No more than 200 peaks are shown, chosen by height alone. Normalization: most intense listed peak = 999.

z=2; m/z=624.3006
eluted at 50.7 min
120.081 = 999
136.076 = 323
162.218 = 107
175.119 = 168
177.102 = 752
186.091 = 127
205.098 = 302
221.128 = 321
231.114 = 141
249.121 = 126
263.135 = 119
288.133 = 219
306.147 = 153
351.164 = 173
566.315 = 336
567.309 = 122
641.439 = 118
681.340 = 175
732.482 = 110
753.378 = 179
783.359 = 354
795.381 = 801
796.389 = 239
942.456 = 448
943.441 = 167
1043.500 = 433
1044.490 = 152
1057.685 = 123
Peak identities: imm F at 120.081; y1+ at 175.119; a2+ at 177.102; b2+ at 205.098; b3-H2O+ at 288.133; b3+ at 306.147; y4+ at 566.315; y5+ at 681.340; y6+ at 795.381; y6+ isotope at 796.389; y7+ at 942.456; y8+ at 1043.500
Peptide: GFTFNDMFIR
Assignment confidence: highly likely
Formula: C58H82N14O15S
Calculated monoisotopic mass: 1246.5805 Da
Precursor mass error: +4.9 ppm
Explained intensity: 65%
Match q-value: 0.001
Protein match: Maltase-glucoamylase (MGAM, O43451)
Protein positions: 2008-2017
Measured neutral mass: 1246.587 Da
Specificity: one end was not made by the enzyme

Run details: Origin (species): Homo sapiens. The protein sample was treated with trypsin for digestion. Spectra were acquired by HCD fragmentation; the instrument was Orbitrap Exploris 480.